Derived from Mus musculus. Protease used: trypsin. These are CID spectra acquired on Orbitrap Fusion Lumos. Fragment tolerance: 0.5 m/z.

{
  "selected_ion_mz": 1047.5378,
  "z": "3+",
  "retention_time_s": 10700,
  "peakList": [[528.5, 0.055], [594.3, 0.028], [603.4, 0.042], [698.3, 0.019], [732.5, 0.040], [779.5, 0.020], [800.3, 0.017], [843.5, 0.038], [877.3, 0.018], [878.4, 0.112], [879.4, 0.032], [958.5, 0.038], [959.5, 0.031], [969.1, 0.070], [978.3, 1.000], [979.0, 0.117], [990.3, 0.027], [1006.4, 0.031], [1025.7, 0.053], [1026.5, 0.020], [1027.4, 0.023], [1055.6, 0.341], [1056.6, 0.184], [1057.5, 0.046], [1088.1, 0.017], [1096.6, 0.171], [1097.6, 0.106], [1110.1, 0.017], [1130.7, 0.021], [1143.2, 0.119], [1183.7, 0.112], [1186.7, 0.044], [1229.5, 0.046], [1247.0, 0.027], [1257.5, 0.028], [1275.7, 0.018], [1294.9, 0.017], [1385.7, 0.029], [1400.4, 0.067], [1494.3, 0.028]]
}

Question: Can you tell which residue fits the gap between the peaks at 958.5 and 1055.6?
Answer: A residue mass of 97.1, that of proline (P), matches the observed gap of 97.1.

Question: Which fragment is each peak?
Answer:
| m/z | ion |
|---|---|
| 978.3 | b16(2+) |
| 1055.6 | y7 |
| 1056.6 | y7+i |
| 1096.6 | b8 |
| 878.4 | b6 or b14(2+) |
| 1097.6 | b8+i |
| 969.1 | b16-18(2+) |
| 528.5 | y7(2+) |
| 1025.7 | b7 |
| 1186.7 | y8 |
| 603.4 | y3 |
| 732.5 | y4 |
| 958.5 | y6 |
| 843.5 | y5-18 |
| 1385.7 | y10 |
| 1026.5 | b7+i |
| 779.5 | b5 |

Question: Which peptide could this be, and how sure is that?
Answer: [TMT6plex]-EGVYTVFAPTNEAFQAMPPEELNK[TMT6plex]
Estimated confidence: 0.99

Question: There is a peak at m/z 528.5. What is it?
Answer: The peak at m/z 528.5 is the ion y7(2+), which here means the last 7 residues (PPEELNK), charge 2+.

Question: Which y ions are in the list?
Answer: y3, y4, y6, y7, y8 and y10.

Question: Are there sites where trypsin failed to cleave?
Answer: No missed sites.